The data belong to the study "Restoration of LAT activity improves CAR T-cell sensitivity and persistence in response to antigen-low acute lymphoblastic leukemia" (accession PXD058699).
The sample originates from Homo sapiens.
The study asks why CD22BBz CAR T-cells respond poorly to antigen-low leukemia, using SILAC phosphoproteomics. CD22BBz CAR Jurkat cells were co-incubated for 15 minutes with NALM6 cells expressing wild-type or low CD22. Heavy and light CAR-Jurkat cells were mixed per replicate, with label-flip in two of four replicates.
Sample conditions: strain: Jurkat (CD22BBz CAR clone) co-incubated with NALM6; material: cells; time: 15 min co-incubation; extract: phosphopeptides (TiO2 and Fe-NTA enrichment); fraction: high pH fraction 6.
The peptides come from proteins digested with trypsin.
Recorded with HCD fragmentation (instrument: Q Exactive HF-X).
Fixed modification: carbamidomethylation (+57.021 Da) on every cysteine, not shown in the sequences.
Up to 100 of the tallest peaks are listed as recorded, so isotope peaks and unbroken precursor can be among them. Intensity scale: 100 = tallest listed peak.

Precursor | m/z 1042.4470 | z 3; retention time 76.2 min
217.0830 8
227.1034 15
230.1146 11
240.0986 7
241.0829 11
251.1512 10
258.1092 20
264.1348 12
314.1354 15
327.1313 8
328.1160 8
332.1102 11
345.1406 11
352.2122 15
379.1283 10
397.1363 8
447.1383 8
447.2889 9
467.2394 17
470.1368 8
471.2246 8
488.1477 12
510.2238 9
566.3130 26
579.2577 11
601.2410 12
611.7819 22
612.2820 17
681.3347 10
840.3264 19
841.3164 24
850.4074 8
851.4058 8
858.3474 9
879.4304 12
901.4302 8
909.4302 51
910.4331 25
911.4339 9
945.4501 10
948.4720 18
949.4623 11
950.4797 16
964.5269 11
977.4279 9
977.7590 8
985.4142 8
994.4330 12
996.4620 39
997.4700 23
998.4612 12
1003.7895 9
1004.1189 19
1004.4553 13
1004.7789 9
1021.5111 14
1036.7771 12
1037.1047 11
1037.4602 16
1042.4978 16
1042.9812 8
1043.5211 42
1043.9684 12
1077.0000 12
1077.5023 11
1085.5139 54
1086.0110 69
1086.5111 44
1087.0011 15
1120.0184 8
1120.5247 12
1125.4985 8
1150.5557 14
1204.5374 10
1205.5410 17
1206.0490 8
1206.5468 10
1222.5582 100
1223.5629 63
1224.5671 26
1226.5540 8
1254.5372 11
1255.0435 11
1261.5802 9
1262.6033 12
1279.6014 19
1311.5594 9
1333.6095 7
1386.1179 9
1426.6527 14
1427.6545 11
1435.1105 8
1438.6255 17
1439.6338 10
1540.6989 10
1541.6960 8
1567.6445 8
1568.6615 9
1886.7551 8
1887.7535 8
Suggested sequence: QESCLGNS[+79.9663]PPFEK[+4.0251]ESEPESPMDVDNSK[+4.0251], confident
PTMs: phosphorylation on S8, a SILAC label on K13 and a SILAC label on K27; Formula: C125H186[2H]8N33O54PS2; Matched intensity: 60%; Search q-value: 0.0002; From protein: Poly(ADP-ribose) glycohydrolase (PARG, Q86W56); Position in protein: 284-310
Peak labels: 217.0830: int(ES) | 227.1034: int(EP) | 230.1146: a2 | 240.0986: b2-H2O | 241.0829: b2-NH3 | 258.1092: b2 | 314.1354: int(SEP) | 327.1313: b3-H2O | 328.1160: b3-NH3 | 345.1406: b3 | 352.2122: y3 | 467.2394: y4 | 471.2246: int(PPFE) | 488.1477: b4-NH3 | 566.3130: y5 | 601.2410: b5-NH3 | 611.7819: y11^2+ | 612.2820: y11^2+ 13C | 681.3347: y6 | 850.4074: y15^2+ | 858.3474: b8-H3PO4 | 909.4302: y8 | 910.4331: y8 13C | 911.4339: y8 13C2 | 996.4620: y9 | 997.4700: y9 13C | 1077.0000: y19-NH3^2+ | 1077.5023: y19-NH3^2+ 13C | 1085.5139: y19^2+ | 1086.0110: y19^2+ 13C | 1086.5111: y19^2+ 13C2 | 1120.0184: y20-H3PO4^2+ | 1120.5247: y20-H3PO4^2+ 13C | 1125.4985: y10 | 1204.5374: y11-H2O | 1205.5410: y11-NH3 | 1206.5468: y11-NH3 13C | 1222.5582: y11 | 1223.5629: y11 13C | 1224.5671: y11 13C2 | 1254.5372: y22^2+ | 1255.0435: y22^2+ 13C | 1333.6095: y12-H2O | 1438.6255: y13 | 1439.6338: y13 13C | 1886.7551: b16-NH3 | 1887.7535: b16-NH3 13C